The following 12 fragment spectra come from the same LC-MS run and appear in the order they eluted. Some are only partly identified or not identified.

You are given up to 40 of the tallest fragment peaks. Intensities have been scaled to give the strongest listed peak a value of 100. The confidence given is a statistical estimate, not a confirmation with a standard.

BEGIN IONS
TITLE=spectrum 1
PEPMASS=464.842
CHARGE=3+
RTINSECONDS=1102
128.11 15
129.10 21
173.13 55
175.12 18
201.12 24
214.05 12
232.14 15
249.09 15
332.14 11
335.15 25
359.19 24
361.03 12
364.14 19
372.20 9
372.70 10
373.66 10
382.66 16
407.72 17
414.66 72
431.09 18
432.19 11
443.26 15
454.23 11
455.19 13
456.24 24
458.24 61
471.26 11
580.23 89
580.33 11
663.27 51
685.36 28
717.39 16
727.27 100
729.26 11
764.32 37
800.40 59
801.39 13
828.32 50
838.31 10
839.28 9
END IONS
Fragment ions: -
Leading candidate: unknown
Observed mass: 1391.504 Da

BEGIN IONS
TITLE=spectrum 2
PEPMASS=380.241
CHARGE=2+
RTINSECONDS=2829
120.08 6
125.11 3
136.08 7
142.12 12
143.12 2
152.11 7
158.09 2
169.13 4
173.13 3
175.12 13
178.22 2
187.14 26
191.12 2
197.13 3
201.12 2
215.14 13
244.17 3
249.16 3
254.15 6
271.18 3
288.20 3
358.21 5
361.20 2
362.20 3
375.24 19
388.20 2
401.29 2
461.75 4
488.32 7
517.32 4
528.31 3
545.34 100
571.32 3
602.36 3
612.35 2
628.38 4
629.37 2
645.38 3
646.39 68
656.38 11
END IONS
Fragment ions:
mz,ion
175.12,y1
288.20,y2
375.24,y3
488.32,y4
545.34,y5
646.39,y6
215.14,b2
158.09,y1-NH3
271.18,y2-NH3
358.21,y3-NH3
528.31,y5-NH3
628.38,y6-H2O
629.37,y6-NH3
197.13,b2-H2O
254.15,b3-H2O
187.14,a2
244.17,a3
173.13,internal IS-CO
201.12,internal IS
Leading candidate: LTGISIR
Confidence: confident
Modifications: none
Share of listed intensity explained: 77%
Cleavages seen: 6 of 6
Observed mass: 758.467 Da
Order not fixed by the main ion series: none

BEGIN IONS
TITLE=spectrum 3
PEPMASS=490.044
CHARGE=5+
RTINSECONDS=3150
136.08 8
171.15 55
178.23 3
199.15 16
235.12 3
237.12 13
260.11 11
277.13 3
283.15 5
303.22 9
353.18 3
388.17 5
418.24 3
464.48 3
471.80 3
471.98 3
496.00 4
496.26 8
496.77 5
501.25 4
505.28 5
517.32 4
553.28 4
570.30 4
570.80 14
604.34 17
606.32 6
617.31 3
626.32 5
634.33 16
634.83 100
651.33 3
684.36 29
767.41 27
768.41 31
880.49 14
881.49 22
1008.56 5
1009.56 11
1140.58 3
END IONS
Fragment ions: -
Leading candidate: not identified
Observed mass: 2445.184 Da

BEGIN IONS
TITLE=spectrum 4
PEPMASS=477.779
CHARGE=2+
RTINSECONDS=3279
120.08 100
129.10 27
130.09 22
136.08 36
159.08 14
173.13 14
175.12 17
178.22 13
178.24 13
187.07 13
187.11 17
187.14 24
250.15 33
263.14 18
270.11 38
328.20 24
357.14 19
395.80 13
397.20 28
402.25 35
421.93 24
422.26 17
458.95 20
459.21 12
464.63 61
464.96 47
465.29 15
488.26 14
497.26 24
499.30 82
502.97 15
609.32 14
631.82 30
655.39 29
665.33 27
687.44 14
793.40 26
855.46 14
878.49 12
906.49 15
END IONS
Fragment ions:
mz,ion
175.12,y1
402.25,y3
655.39,y5
328.20,y5^2+
187.07,b2
397.20,b4
159.08,a2
Leading candidate: GELPRNLR
Confidence: possible
Observed mass: 953.543 Da

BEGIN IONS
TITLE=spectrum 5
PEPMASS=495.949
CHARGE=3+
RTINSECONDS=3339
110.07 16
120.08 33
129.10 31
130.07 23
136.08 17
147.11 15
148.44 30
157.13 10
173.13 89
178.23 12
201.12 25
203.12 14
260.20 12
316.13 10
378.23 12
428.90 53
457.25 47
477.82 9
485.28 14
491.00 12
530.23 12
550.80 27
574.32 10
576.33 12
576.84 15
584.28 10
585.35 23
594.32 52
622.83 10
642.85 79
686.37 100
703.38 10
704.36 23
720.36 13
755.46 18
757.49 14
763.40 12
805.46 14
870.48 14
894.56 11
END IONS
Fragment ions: -
Leading candidate: no peptide assigned
Observed mass: 1484.825 Da

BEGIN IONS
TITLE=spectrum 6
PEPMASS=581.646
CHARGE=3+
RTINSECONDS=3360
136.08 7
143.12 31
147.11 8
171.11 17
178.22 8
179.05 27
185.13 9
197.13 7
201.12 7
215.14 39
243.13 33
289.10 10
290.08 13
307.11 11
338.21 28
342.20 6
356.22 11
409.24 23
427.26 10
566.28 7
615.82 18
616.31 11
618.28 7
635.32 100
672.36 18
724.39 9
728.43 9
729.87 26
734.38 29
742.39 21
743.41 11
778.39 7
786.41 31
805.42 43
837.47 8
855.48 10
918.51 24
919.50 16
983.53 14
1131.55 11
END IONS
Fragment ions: -
Leading candidate: no peptide assigned
Observed mass: 1741.916 Da
Several fragments fit a peptide of similar m/z: ELLAVPNNYK (2+), giving y1 147.11, b2 243.13, b3 356.22, b4 427.26, y5 635.32, y6 734.38, y7 805.42

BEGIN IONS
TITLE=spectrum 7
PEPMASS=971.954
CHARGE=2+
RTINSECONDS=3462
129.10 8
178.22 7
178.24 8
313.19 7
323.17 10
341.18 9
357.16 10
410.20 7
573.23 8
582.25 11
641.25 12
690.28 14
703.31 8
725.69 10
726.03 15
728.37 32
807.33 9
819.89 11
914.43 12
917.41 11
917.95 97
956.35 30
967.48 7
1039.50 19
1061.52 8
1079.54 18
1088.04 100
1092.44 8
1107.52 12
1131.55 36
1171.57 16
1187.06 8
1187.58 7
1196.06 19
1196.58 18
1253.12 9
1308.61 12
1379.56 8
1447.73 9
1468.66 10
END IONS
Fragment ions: -
Leading candidate: no peptide assigned
Observed mass: 1941.893 Da

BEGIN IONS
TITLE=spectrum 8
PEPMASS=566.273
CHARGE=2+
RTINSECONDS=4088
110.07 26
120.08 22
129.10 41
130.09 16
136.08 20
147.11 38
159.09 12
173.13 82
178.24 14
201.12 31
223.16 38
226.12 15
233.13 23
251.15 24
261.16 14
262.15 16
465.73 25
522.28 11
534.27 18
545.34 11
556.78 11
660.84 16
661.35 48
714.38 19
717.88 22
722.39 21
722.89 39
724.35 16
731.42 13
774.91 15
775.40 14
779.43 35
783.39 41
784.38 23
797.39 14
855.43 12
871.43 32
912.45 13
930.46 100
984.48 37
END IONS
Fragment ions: -
Leading candidate: no confident match
Observed mass: 1130.531 Da

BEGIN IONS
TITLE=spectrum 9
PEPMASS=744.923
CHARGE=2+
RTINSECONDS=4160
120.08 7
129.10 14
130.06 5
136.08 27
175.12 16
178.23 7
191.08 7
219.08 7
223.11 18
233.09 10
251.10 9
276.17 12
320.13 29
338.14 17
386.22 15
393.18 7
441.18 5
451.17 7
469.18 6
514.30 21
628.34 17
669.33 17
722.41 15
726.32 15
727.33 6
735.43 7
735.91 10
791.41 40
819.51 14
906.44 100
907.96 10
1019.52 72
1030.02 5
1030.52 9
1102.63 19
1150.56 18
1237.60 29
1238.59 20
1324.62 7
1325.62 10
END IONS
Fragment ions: -
Leading candidate: not identified
Observed mass: 1487.831 Da

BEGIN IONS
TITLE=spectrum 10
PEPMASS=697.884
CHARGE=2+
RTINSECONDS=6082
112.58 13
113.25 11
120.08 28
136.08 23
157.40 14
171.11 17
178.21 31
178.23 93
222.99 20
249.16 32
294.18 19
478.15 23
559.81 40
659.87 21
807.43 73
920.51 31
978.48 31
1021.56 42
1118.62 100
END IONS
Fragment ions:
mz,ion
807.43,y5
920.51,y6
1021.56,y7
1118.62,y8
559.81,y8^2+
249.16,a2
120.08,imm. F
136.08,imm. Y
Leading candidate: IYPTIWWLFR
Confidence: probable
Modifications: none
Share of listed intensity explained: 56%
Cleavages seen: 4 of 9
Observed mass: 1393.753 Da
Order not fixed by the main ion series: I1-Y2, W6-R10

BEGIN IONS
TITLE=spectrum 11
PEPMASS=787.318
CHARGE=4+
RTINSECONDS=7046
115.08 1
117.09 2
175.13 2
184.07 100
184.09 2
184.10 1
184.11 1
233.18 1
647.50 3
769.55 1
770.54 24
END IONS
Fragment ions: -
Leading candidate: unassigned
Observed mass: 3145.243 Da

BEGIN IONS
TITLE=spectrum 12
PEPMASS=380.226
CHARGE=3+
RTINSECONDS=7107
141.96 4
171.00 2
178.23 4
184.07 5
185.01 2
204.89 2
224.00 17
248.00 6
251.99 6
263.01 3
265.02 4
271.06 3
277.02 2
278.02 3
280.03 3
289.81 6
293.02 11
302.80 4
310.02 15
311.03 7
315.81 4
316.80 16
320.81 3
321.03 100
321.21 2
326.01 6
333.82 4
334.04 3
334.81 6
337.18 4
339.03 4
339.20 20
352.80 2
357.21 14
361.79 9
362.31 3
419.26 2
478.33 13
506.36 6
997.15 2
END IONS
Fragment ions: -
Leading candidate: unidentified
Observed mass: 1137.656 Da

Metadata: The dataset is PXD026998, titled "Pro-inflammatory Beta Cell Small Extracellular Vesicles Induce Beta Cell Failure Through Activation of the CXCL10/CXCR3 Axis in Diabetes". Sample origin: Mus musculus. Recorded for this sample: strain: MIN6; material: small extracellular vesicles from beta cells; treatment: pro-inflammatory cytokines. Protein cleavage by trypsin. The mass spectrometer used was Orbitrap Fusion Lumos, with HCD as the fragmentation method.